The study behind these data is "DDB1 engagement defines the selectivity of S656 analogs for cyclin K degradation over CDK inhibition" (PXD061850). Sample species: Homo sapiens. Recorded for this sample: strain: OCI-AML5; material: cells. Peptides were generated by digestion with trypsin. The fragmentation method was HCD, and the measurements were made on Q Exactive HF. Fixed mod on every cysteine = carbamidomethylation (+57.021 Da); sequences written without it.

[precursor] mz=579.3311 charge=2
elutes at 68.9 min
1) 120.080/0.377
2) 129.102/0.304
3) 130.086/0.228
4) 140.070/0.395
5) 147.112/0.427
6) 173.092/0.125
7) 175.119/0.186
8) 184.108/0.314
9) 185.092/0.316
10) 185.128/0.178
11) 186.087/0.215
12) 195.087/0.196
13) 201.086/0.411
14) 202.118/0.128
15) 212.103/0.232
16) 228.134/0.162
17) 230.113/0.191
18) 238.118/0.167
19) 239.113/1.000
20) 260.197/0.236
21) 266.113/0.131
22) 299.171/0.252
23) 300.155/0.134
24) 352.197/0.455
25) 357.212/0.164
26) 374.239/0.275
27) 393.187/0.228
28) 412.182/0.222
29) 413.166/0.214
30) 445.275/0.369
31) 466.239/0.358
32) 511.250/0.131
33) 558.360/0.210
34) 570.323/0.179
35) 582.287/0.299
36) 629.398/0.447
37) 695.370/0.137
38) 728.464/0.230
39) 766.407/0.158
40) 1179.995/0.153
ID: QTAEVALANLK
How sure: near certain
PTMs: none | Formula: C50H88N14O17 | Calculated mass: 1156.6452 Da | Precursor error: +2.1 ppm | Cleavages seen: 8 of 10 | Measured neutral mass: 1156.648 Da
Peak identities:
1) 120.080/0.377 [?]
2) 129.102/0.304 [y1-H2O]
3) 130.086/0.228 [y1-NH3]
4) 140.070/0.395 [?]
5) 147.112/0.427 [y1]
6) 173.092/0.125 [internal TA]
7) 175.119/0.186 [?]
8) 184.108/0.314 [?]
9) 185.092/0.316 [?]
10) 185.128/0.178 [internal AL]
11) 186.087/0.215 [internal AN]
12) 195.087/0.196 [?]
13) 201.086/0.411 [internal AE]
14) 202.118/0.128 [a2]
15) 212.103/0.232 [b2-H2O]
16) 228.134/0.162 [internal NL]
17) 230.113/0.191 [b2]
18) 238.118/0.167 [?]
19) 239.113/1.000 [?]
20) 260.197/0.236 [y2]
21) 266.113/0.131 [?]
22) 299.171/0.252 [internal LAN]
23) 300.155/0.134 [internal AEV]
24) 352.197/0.455 [?]
25) 357.212/0.164 [y3-NH3]
26) 374.239/0.275 [y3]
27) 393.187/0.228 [?]
28) 412.182/0.222 [b4-H2O]
29) 413.166/0.214 [b4-NH3]
30) 445.275/0.369 [y4]
31) 466.239/0.358 [?]
32) 511.250/0.131 [b5-H2O]
33) 558.360/0.210 [y5]
34) 570.323/0.179 [precursor-H2O^2]
35) 582.287/0.299 [b6-H2O]
36) 629.398/0.447 [y6]
37) 695.370/0.137 [b7-H2O]
38) 728.464/0.230 [y7]
39) 766.407/0.158 [b8-H2O]
40) 1179.995/0.153 [?]